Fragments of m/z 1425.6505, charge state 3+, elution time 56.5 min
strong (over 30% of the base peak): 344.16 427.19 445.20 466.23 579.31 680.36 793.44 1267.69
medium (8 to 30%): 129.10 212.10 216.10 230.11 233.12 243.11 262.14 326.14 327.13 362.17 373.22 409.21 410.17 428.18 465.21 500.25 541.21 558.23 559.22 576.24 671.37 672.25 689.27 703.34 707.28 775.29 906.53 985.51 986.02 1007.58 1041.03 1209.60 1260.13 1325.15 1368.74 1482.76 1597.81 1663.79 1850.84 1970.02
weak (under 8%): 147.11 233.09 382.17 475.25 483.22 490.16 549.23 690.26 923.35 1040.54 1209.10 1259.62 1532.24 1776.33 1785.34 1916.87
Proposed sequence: TNQTMMQDDFTNAQMTGFDQPFKDNTPYTIITIGFDK (about even, 50%) / TNQTMMQDDFTNAQMTGFDQPFKDNTPYTIITLGFDK (about even, 50%)
The I/L forms fit the peaks equally well.
Neutral mass: 4273.930 Da
Matched peaks under the best match: 129.10 = y1-H2O, 147.11 = y1, 212.10 = QT-H2O internal, 216.10 = b2, 230.11 = QT internal, 233.09 = TM internal, 243.11 = NQ internal, 262.14 = y2, 326.14 = b3-H2O, 327.13 = b3-NH3, 344.16 = b3, 362.17 = TPY internal, 373.22 = PFK internal, 409.21 = y3, 427.19 = b4-H2O, 428.18 = b4-NH3, 445.20 = b4, 466.23 = y4, 475.25 = PYTI internal, 490.16 = MQDD internal, 558.23 = b5-H2O, 576.24 = b5, 579.31 = y5, 680.36 = y6, 689.27 = b6-H2O, 690.26 = b6-NH3, 703.34 = PFKDNT internal, 707.28 = b6, 793.44 = y7, 906.53 = y8, 985.51 = y17(2+), 986.02 = y17(2+) iso1, 1007.58 = y9, 1040.54 = y18-H2O(2+), 1041.03 = y18-NH3(2+), 1209.10 = y21(2+), 1209.60 = y21(2+) iso1, 1259.62 = y22(2+), 1260.13 = y22(2+) iso1, 1267.69 = y11, 1325.15 = y23(2+), 1368.74 = y12, 1532.24 = y27(2+), 1597.81 = y14, 1776.33 = y31-NH3(2+), 1970.02 = y17

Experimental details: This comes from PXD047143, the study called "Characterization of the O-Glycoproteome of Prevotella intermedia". Derived from Prevotella intermedia ATCC 25611 = DSM 20706. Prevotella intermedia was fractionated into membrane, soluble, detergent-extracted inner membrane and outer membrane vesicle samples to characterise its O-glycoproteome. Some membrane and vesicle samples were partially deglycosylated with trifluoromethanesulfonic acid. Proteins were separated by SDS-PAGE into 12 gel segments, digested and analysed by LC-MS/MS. Recorded for this sample: strain: ATCC 25611. Protein cleavage by trypsin. Instrument for these spectra: Orbitrap Fusion Lumos.